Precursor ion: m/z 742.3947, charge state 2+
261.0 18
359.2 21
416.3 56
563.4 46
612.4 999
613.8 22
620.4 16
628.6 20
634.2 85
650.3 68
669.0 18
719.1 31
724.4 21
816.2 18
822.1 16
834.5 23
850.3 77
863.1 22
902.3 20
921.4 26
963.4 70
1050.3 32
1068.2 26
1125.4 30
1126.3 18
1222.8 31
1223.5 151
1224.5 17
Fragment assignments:
359.2,y3
416.3,y4
563.4,y5
650.3,y6
850.3,y8
963.4,y9
1223.5,y11
612.4,y11^2+
261.0,b2
634.2,b5
834.5,b7
921.4,b8
1125.4,b10
1222.8,b11
719.1,y7-H2O
1126.3,b10 iso1
1224.5,y11 iso1
Likeliest peptide: FLPYIISSFGPDK 99%
Modified residues: none; Theoretical neutral mass: 1482.7759 Da; Order not fixed by the main ion series: F1-L2, P3-Y4, I6-S7, D12-K13

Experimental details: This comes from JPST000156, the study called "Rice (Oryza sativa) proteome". The material is from Oryza sativa. Experimental condition: material: undifferentiated cultured cells; extract: tryptic digest. For digestion, trypsin was used. The instrument used was LTQ Orbitrap. Fragment m/z values are accurate only to about 0.5.